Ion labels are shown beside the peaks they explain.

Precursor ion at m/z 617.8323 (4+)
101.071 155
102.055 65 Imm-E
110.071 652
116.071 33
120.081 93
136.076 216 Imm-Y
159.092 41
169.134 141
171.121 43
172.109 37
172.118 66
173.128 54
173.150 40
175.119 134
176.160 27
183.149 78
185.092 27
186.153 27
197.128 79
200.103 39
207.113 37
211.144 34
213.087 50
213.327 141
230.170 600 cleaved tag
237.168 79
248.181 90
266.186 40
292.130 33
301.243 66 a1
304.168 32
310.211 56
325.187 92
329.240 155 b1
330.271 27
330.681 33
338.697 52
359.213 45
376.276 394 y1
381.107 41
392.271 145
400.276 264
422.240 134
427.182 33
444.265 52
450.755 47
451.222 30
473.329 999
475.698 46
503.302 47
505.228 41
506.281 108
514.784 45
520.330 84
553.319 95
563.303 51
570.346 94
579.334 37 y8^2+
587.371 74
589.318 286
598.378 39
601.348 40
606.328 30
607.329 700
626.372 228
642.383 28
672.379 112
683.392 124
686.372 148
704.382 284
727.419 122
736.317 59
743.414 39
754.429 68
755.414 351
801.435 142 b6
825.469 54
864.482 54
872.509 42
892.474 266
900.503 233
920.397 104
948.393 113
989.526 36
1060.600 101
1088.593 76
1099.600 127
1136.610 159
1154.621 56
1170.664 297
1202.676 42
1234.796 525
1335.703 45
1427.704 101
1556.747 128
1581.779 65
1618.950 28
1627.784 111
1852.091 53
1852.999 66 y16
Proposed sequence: (tmt)-VSAENAAGVGEPSPATVYYK(tmt) [0.90]
Modified residues: a TMT 6/10/11-plex tag on the N-terminus and a TMT 6/10/11-plex tag on K20
Formula: C105[13C]8H176N24[15N]2O35
Calculated mass: 2467.3000 Da
Mass error: +0.0 ppm
Matched intensity: 14%
Bonds covered: 5 of 19
Protein's organism: Homo sapiens

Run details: The sample comes from Homo sapiens. Protease: trypsin. The instrument used was Q Exactive HF-X. Fragment peaks have been charge-reduced to 1+ wherever their charge could be determined.